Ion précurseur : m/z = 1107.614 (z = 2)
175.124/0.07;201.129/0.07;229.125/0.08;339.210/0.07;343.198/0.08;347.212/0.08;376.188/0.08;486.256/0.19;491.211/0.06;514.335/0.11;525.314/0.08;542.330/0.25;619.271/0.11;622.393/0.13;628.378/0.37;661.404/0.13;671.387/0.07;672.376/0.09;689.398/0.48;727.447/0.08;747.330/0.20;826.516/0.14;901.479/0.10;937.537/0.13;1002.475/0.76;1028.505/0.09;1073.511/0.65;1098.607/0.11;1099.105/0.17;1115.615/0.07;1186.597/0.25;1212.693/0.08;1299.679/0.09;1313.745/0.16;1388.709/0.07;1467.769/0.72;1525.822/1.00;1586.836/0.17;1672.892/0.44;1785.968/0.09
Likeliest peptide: KATQIFPDTLSADVVPALTAR 90%
Modified residues: none
Monoisotopic mass: 2213.2056 Da
Bond coverage: 9 of 20
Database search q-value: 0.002
Observed mass: 2213.213 Da
Specificity: one end was not made by the enzyme
Residues whose order the peaks leave open: K1-Q4, P7-D8, S11-D13, P16-R21
Labelled peaks:
m/z 1525.822: y15
m/z 689.398: b6
m/z 1672.892: y16
m/z 628.378: y6
m/z 542.330: b5
m/z 1586.836: b15
m/z 1099.105: parent-NH3^2+
m/z 1313.745: y13
m/z 826.516: y8
m/z 661.404: a6
m/z 1098.607: parent-H2O^2+
m/z 514.335: a5
m/z 901.479: b8
m/z 1785.968: y17
m/z 672.376: b6-NH3
m/z 1212.693: y12
m/z 727.447: y7
m/z 343.198: internal TQI
m/z 1388.709: b13
m/z 1115.615: b10
m/z 671.387: b6-H2O

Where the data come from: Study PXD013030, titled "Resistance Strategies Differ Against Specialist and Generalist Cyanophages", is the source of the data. Recorded for this sample: organism: Synechococcus; treatment: cyanophage infection. The protein sample was treated with trypsin for digestion. The instrument in this experiment was Q Exactive; ions were fragmented by HCD.